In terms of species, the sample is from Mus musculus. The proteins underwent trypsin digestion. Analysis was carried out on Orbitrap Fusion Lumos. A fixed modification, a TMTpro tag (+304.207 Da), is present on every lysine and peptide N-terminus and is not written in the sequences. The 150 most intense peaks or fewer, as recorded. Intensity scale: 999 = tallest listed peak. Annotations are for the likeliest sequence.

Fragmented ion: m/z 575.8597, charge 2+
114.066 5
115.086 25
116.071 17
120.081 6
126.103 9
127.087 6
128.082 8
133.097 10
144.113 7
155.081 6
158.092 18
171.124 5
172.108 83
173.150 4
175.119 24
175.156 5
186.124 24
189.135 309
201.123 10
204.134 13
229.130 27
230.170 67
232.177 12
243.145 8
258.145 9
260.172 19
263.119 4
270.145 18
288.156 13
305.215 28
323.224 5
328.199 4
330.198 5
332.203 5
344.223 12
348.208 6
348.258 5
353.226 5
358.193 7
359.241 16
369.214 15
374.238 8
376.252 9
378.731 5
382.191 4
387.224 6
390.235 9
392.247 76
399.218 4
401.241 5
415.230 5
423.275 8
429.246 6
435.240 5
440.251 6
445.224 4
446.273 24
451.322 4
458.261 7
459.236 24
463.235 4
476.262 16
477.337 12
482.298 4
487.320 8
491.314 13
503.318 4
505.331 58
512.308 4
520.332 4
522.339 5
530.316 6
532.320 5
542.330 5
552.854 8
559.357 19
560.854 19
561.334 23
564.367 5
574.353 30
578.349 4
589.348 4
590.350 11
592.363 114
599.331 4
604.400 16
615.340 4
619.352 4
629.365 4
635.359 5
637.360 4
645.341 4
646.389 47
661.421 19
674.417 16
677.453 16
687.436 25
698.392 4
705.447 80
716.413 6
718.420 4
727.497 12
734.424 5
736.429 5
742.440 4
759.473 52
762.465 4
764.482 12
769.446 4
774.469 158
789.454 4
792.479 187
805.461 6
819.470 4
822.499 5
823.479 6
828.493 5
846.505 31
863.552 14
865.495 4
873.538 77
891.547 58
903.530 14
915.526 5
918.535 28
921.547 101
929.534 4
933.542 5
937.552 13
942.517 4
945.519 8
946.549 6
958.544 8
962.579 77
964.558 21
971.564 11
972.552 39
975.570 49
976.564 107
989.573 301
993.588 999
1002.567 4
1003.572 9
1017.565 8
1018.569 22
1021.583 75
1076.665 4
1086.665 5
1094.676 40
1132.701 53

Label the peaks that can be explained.
m/z 175.119: y1
m/z 359.241: y3
m/z 446.273: y4
m/z 559.357: y5
m/z 646.389: y6
m/z 759.473: y7
m/z 392.247: b1
m/z 505.331: b2
m/z 592.363: b3
m/z 705.447: b4
m/z 792.479: b5
m/z 158.092: y1-NH3
m/z 229.130: y2-NH3
m/z 429.246: y4-NH3
m/z 542.330: y5-NH3
m/z 629.365: y6-NH3
m/z 742.440: y7-NH3
m/z 487.320: b2-H2O
m/z 687.436: b4-H2O
m/z 774.469: b5-H2O
m/z 477.337: a2
m/z 564.367: a3
m/z 677.453: a4
m/z 764.482: a5
m/z 270.145: internal SLS-H2O
m/z 288.156: internal SLS
m/z 401.241: internal LSLS
m/z 305.215: whole tag

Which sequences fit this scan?
1) SLSLSLAR (99%)

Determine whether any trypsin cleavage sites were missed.
None were missed.